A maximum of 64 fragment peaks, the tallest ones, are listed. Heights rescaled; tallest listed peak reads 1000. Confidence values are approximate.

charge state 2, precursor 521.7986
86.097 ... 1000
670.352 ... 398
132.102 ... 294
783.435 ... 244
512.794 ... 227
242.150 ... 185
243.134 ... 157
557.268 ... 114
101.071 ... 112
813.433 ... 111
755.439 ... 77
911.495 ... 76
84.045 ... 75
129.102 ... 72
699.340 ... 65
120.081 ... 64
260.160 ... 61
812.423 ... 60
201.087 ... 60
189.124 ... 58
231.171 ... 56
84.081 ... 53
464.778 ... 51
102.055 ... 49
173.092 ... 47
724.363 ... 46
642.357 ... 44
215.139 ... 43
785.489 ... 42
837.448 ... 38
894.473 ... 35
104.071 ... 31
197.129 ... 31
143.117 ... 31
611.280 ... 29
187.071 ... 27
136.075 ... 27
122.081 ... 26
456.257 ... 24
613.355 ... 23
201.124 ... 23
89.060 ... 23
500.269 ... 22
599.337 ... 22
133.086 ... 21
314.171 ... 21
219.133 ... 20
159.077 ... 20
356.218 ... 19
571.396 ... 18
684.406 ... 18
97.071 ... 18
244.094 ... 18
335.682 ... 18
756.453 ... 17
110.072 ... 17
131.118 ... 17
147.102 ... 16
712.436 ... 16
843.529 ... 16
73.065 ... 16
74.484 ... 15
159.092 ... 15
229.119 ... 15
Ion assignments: 132.102 = y(1) +L; 260.160 = y(2) +Q; 215.139 = b(2) +TL; 670.352 = b(6); 783.435 = b(7) +L; 911.495 = b(8) +Q; 242.150 = y(2)-H2O; 243.134 = y(2)-NH3; 356.218 = y(3)-NH3; 197.129 = b(2)-H2O; 894.473 = b(8)-NH3; 642.357 = a(6); 755.439 = a(7); 512.794 = precursor-H2O^2; 84.045 = imm Q-NH3; 86.097 = imm L/I; 101.071 = imm Q
Potential peptides:
* TLAQQQLQL, favoured
* QELWIAAVL, outside chance
Measured neutral mass: 1041.583 Da

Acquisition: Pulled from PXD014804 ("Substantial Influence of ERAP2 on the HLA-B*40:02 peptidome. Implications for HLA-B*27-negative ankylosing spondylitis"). The sample was prepared from Homo sapiens. Conditions of this sample: strain: HMy2.C1R transfected with HLA-B*40:02; material: B lymphoblastoid cells; extract: HLA class I-bound peptides (W6/32 immunoaffinity, acid elution). No enzymatic digestion preceded the measurement of these peptides. Instrument = Q Exactive; fragmentation = HCD.